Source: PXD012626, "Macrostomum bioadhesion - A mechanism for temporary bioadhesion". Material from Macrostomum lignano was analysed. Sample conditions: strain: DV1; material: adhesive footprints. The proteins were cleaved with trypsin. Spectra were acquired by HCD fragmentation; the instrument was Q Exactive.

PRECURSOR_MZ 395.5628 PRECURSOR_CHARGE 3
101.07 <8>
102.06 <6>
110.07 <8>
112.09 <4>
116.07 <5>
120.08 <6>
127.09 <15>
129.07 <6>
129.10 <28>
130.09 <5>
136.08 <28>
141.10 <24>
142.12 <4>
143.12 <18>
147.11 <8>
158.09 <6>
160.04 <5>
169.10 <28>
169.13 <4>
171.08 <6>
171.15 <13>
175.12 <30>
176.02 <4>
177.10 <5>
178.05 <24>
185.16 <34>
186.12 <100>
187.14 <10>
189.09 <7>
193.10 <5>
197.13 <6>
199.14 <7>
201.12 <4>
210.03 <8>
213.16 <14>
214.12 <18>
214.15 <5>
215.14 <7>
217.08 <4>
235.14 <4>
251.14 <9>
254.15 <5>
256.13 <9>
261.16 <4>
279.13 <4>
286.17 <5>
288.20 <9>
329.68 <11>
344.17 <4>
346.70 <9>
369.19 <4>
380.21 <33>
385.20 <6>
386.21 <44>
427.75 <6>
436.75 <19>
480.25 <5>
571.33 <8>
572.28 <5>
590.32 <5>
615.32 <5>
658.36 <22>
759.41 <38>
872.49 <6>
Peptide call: NVVLTSK[+57.0215]PNR [very likely, 90%]
Elemental formula: C50H89N17O16
Monoisotopic mass: 1183.6673 Da
Share of listed intensity explained: 57%
From protein: Uncharacterized protein (BOX15_Mlig007489g2, A0A267ETH5)
Order not shown by the fragments: N1-V2, P8-N9
Fragment assignments:
m/z 112.09: R-NH3 immonium
m/z 158.09: y1-NH3
m/z 171.08: int TS-H2O
m/z 171.15: int VV-CO
m/z 175.12: y1
m/z 185.16: int VL-CO
m/z 186.12: a2
m/z 187.14: int LT-CO
m/z 189.09: int TS
m/z 197.13: int LT-H2O
m/z 199.14: int VV
m/z 213.16: int VL
m/z 214.12: b2
m/z 215.14: int LT
m/z 286.17: y4^2
m/z 329.68: y5^2
m/z 369.19: y3-NH3
m/z 380.21: y6^2
m/z 386.21: y3
m/z 427.75: y7-H2O^2
m/z 436.75: y7^2
m/z 571.33: y4
m/z 658.36: y5
m/z 759.41: y6
m/z 872.49: y7